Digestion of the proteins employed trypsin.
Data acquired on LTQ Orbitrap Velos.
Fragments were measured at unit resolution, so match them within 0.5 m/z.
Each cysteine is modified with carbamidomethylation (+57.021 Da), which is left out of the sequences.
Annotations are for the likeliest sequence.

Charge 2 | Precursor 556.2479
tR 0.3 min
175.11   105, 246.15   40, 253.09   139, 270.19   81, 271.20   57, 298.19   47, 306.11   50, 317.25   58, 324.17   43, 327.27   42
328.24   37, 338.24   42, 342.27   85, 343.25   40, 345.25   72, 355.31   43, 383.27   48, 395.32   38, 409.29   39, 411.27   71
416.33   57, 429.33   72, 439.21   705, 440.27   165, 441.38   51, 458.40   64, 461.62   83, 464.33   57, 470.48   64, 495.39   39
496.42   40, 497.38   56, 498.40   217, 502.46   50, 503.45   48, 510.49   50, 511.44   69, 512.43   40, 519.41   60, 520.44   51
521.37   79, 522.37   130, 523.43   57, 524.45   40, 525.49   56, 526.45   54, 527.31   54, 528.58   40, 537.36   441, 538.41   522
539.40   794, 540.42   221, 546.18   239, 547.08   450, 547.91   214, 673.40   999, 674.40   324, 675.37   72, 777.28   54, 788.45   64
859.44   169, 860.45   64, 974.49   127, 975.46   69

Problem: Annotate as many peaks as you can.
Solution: 175.11 [y1 +R]; 519.41 [y4 +CAI]; 673.40 [y6 +PG]; 788.45 [y7 +D]; 859.44 [y8 +A]; 974.49 [y9 +D]; 253.09 [b2 +HD]; 324.17 [b3 +A]; 439.21 [b4 +D]; 270.19 [y2-H2O]; 342.27 [y3-NH3]; 306.11 [b3-H2O]; 411.27 [a4]; 547.08 [parent-H2O++]; 440.27 [b4 13C]; 674.40 [y6 13C]; 860.45 [y8 13C]; 975.46 [y9 13C]

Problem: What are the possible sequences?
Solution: HDADPGCAIR (confidence 99%)

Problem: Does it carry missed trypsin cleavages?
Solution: None present.

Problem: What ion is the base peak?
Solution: What appears at m/z 673.40 is y6, namely the last 6 residues (PGCAIR), charge 1+.

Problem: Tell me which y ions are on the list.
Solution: y1, y4, y6, y7, y8 and y9.